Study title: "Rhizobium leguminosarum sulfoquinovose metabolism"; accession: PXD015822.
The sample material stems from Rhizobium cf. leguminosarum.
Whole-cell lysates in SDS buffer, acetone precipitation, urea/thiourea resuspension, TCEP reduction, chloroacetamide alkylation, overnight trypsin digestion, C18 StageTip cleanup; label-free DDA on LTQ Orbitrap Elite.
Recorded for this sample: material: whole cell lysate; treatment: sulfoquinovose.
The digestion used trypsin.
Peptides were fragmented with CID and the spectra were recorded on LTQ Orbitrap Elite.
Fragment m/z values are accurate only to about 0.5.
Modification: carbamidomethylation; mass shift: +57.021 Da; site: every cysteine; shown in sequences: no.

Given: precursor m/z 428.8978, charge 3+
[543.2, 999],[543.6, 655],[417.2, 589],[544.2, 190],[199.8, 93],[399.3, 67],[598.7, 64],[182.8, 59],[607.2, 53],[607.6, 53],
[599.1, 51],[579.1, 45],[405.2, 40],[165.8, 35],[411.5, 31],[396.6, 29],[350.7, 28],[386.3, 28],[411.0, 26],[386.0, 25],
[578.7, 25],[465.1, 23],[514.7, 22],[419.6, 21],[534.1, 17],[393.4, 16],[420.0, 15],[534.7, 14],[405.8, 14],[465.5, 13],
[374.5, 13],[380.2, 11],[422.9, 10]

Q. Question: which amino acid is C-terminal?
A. Lysine, K.

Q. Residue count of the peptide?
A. Its length is 11 residues.

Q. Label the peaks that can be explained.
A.
199.8: b2
543.2: y9^2

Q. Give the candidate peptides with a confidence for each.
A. AQGVHYQTRPK
Match probability: 99%

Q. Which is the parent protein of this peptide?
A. Carbohydrate kinase (A4A59_32515, A0A154IAR5, Rhizobium leguminosarum), residues 96 to 106 (other genes whose proteins hold it: 11).

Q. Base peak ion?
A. mz=543.2; ion=y9^2; description=the last 9 residues (GVHYQTRPK), charge 2+